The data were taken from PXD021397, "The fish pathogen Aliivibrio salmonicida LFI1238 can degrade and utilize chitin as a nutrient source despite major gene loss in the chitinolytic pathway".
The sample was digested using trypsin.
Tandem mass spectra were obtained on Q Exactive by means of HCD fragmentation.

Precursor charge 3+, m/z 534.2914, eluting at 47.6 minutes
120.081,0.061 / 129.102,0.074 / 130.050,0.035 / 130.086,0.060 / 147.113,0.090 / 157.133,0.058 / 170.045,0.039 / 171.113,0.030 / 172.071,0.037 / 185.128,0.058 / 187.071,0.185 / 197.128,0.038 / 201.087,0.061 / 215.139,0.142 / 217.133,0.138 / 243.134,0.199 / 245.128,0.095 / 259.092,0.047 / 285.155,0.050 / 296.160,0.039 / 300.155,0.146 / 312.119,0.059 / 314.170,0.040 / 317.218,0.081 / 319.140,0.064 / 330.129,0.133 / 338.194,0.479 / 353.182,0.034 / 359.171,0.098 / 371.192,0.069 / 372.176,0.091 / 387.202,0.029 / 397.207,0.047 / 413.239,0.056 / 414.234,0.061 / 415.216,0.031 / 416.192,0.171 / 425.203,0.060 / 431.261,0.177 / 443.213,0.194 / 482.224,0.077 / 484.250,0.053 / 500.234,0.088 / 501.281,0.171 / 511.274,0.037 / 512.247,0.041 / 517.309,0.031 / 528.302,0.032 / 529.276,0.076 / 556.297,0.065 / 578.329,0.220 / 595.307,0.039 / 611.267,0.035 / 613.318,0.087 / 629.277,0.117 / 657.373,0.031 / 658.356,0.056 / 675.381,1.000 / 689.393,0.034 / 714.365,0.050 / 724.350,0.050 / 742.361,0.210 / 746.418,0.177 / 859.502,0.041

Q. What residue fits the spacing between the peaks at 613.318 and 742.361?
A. The distance between the peaks is 129.043, which fits the residue mass of glutamate (E), 129.043.

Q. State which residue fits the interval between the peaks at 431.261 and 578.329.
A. That is a gap of 147.068, so it matches phenylalanine (F) (residue mass 147.068).

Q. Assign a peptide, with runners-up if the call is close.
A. IEEALGELAPFNGLK
Estimated confidence: 0.99
Next best: n/a

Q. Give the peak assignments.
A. 147.113 = y1, 317.218 = y3, 431.261 = y4, 578.329 = y5, 675.381 = y6, 338.194 = y6^2, 746.418 = y7, 859.502 = y8, 243.134 = b2, 372.176 = b3, 443.213 = b4, 556.297 = b5, 613.318 = b6, 742.361 = b7, 129.102 = y1-H2O, 130.086 = y1-NH3, 414.234 = y4-NH3, 658.356 = y6-NH3, 425.203 = b4-H2O, 595.307 = b6-H2O, 724.350 = b7-H2O, 215.139 = a2, 415.216 = a4, 528.302 = a5, 714.365 = a7, 157.133 = internal AL-CO, 171.113 = internal LG, 172.071 = internal NG, 185.128 = internal AL, 187.071 = internal GE, 201.087 = internal EA, 217.133 = internal PF-CO, 245.128 = internal PF, 259.092 = internal EE, 285.155 = internal NGL, 296.160 = internal EAL-H2O, 300.155 = internal LGE, 312.119 = internal EEA-H2O, 314.170 = internal EAL, 319.140 = internal FNG, 330.129 = internal EEA, 359.171 = internal PFN, 371.192 = internal EALG, 413.239 = internal LGEL, 416.192 = internal PFNG, 529.276 = internal PFNGL, 120.081 = immonium F

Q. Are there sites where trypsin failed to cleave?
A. It has none.

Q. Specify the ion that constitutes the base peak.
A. The ion y6 gives the peak at m/z 675.381; it corresponds to the last 6 residues (PFNGLK), charge 1+.